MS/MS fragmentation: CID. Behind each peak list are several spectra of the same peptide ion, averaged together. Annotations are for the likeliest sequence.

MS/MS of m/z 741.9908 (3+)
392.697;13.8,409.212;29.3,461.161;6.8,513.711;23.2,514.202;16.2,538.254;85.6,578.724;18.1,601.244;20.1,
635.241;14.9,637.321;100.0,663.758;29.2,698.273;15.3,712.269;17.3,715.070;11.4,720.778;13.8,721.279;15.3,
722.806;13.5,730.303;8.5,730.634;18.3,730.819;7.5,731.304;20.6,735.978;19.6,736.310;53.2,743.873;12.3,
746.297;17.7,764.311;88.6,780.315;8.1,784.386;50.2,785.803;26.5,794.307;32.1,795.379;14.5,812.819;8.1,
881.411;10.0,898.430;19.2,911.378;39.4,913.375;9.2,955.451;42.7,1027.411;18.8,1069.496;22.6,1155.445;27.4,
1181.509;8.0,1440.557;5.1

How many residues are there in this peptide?
The peptide has 18 residues.

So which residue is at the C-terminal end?
Residue: arginine (R).

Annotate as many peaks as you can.
y3 +YAR 409.212
y4 +E 538.254
y5 +V 637.321
y6 +F 784.386
y6 2+ 392.697
y7 +N 898.430
y8 +G 955.451
y9 +N 1069.496
y12 2+ +FDE 730.819
b5 601.244
b6 +Y 764.311
b7 +F 911.378
b8 2+ +D 513.711
b9 +E 1155.445
b10 2+ +N 635.241
b11 2+ +G 663.758
b12 +N 1440.557
b12 2+ 720.778
b13 2+ +F 794.307
y7-NH3 881.411
y10-NH3 1181.509
b6-H2O 746.297
b12-NH3 2+ 712.269
b13-NH3 2+ 785.803
prec-H2O 3+ 735.978
prec-NH3 3+ 736.310
b12 2+ isotope 721.279

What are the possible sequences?
EREEGYFDENGNFVEYAR
Estimated confidence: secure, 99%

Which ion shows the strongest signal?
At m/z 637.321: y5, corresponding to the last 5 residues (VEYAR), charge 1+.

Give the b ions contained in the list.
b5, b6, b7, b8, b9, b10, b11, b12 and b13.

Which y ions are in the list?
y3, y4, y5, y6, y7, y8, y9 and y12.